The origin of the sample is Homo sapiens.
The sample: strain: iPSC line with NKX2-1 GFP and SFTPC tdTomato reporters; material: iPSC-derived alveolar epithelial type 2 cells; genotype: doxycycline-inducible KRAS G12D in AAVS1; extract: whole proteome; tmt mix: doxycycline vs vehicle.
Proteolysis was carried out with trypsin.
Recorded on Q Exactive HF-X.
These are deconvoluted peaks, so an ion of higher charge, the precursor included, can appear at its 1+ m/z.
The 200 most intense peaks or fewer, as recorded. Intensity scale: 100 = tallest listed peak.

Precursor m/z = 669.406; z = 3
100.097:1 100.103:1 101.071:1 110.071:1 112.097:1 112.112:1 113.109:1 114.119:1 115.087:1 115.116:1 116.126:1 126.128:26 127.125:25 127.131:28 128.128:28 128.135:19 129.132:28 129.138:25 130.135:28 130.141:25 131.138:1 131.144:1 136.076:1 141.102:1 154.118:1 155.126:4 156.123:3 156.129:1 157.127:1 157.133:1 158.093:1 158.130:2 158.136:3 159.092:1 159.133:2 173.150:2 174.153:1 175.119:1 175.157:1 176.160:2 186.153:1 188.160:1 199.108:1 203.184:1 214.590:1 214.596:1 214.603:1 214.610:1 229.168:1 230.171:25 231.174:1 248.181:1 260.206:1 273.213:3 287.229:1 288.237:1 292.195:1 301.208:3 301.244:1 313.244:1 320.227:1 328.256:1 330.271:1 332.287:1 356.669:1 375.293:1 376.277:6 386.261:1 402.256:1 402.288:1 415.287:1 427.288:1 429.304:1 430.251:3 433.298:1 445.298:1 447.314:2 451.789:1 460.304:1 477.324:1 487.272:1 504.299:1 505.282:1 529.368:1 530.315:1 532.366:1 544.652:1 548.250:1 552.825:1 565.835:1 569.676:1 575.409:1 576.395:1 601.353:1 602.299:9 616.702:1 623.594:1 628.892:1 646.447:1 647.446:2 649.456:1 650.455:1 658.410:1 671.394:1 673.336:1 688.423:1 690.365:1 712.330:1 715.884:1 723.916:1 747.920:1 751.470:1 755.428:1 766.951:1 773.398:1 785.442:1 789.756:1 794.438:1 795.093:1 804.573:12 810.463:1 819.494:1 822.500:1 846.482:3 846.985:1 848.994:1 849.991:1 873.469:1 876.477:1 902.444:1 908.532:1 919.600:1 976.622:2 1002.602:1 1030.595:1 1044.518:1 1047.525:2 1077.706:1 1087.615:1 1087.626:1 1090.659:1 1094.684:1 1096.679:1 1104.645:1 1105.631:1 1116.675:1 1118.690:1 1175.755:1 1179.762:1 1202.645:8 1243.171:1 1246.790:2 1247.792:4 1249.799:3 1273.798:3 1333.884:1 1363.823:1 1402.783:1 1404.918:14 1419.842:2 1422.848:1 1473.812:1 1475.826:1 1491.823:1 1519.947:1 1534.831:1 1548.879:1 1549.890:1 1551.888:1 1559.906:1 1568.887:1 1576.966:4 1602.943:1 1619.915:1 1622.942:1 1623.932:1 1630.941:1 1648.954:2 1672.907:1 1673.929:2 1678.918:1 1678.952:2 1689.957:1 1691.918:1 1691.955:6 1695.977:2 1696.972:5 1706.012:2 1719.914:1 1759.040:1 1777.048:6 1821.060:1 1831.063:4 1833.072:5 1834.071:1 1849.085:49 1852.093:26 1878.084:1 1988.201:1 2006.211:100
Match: (tmt)-AEGDAK(tmt)GDK(tmt)AK(tmt)
How sure: firm, 99%
Modified residues: a TMT 6/10/11-plex tag on the N-terminus, a TMT 6/10/11-plex tag on K6, a TMT 6/10/11-plex tag on K9 and a TMT 6/10/11-plex tag on K11; Molecular formula: C76[13C]16H156N18[15N]4O26; Monoisotopic mass: 2005.1979 Da; Backbone bonds with an ion: 10 of 10; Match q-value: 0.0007; Species: Homo sapiens; Stretches of unproven order: none
Interpreted peaks: 2006.21 = parent, 130.14 = reporter, 129.13 = reporter, 127.13 = reporter, 128.13 = reporter, 126.13 = reporter, 129.14 = reporter, 130.14 = reporter, 230.17 = tag ion, 127.13 = reporter, 128.14 = reporter, 1404.92 = y7, 804.57 = y3, 602.30 = b4, 1202.65 = b8, 376.28 = y1, 1576.97 = y9, 273.21 = a1, 301.21 = b1, 430.25 = b2, 976.62 = y5, 1706.01 = y10, 447.31 = y2, 231.17 = tag ion iso1, 1030.60 = b6, 131.14 = reporter, 402.26 = a2, 1559.91 = b9, 429.30 = y2-18, 1630.94 = b10, 1333.88 = y6, 673.34 = b5, 131.14 = reporter, 1602.94 = a10, 919.60 = y4, 487.27 = b3, 460.30 = y4^2+, 1002.60 = a6, 1519.95 = y8, 451.79 = y4-17^2+, 751.47 = y8-18^2+, 1087.62 = b7